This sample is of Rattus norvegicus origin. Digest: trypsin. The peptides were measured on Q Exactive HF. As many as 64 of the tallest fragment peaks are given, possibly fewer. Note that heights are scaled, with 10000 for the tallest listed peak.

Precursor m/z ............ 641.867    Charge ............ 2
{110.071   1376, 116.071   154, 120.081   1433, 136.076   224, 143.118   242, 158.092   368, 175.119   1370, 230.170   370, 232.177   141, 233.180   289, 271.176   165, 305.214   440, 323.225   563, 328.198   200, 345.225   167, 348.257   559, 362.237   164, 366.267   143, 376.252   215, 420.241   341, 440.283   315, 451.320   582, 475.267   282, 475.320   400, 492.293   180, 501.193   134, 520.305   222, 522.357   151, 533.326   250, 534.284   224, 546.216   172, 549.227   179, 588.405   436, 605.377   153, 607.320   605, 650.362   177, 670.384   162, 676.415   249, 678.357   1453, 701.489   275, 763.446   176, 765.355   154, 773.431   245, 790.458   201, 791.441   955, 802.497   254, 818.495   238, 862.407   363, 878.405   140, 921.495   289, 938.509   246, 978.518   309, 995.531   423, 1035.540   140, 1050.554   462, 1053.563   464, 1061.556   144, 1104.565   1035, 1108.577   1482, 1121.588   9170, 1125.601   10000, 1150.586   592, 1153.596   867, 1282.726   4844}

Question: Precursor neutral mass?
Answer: Mass (neutral) 1281.719 Da, computed as (m/z − 1.00728) × 2.

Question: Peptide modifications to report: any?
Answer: Yes, the following: a TMTpro tag on the N-terminus.

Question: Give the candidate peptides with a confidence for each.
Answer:
1. (+304.21)-GMNALFGLR (0.99)

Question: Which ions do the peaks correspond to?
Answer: imm. F = 120.081 | y1-NH3 = 158.092 | y1 = 175.119 | y2-NH3 = 271.176 | intact tag = 305.214 | y3-NH3 = 328.198 | y3 = 345.225 | b1 = 362.237 | b2-H2O = 475.267 | y4 = 492.293 | y5 = 605.377 | b3 = 607.320 | a4 = 650.362 | y6 = 676.415 | b4 = 678.357 | a5 = 763.446 | b5-H2O = 773.431 | y7 = 790.458 | b5 = 791.441 | y8 = 921.495 | b6 = 938.509 | b7 = 995.531 | precursor = 1282.726

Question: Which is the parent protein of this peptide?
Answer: C2 calcium-dependent domain containing 5 (C2cd5, A0ABK0LND7), residues 619 to 627.

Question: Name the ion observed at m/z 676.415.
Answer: m/z 676.415 is labelled y6, which refers to the last 6 residues (ALFGLR), charge 1+.

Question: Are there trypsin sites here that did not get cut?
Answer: Zero.

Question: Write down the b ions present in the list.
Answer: b1, b3, b4, b5, b6 and b7.